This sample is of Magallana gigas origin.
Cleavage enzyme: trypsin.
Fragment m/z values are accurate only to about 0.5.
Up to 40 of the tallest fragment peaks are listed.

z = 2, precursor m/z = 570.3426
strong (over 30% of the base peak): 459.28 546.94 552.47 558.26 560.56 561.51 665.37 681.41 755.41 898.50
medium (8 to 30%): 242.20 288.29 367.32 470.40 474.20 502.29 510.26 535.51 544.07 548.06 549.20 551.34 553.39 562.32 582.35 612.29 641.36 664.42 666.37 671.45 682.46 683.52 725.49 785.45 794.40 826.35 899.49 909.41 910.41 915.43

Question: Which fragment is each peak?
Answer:
y4 459.28
y5 +V 558.26
y6 +I 671.45
y7 +N 785.45
y8 +L 898.50
b2 +LQ 242.20
b5 +LNI 582.35
b6 +V 681.41
b6-NH3 664.42
precursor-H2O++ 561.51
b6 13C 682.46
y8 13C 899.49

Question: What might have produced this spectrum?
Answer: LQLNIVPNTK
Match probability: 99%

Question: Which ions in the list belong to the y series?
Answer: y4, y5, y6, y7 and y8.

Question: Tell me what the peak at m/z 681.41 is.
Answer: m/z 681.41 = b6; the first 6 residues (LQLNIV), charge 1+.